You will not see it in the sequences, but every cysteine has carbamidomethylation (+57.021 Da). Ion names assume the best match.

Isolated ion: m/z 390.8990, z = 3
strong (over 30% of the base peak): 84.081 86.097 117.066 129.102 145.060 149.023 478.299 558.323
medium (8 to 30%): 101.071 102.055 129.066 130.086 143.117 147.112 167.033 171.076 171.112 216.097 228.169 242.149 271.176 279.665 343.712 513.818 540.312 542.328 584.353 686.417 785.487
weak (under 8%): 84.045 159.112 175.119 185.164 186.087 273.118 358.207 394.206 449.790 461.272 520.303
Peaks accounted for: 84.045 (E-H2O immonium), 84.081 (K-NH3 immonium), 86.097 (L/I immonium), 102.055 (E immonium), 129.102 (y1-H2O), 130.086 (y1-NH3), 147.112 (y1), 216.097 (int GAS), 228.169 (y2-H2O), 279.665 (y6²⁺), 343.712 (y7²⁺), 449.790 (y9²⁺), 461.272 (y5), 540.312 (y6-H2O), 558.323 (y6), 686.417 (y7), 785.487 (y8)
ID: [+42.0106]-TELVKPGASVK
P(correct): 90%
PTMs: acetylation on the N-terminus
Elemental formula: C52H91N13O17
Precursor mass error: +8.2 ppm
Observed mass: 1169.675 Da
Stretches of unproven order: T1-E2, G7-V10

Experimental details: Species in the dataset: Homo sapiens and Mus musculus. The digesting enzyme was trypsin. Spectra from Q Exactive.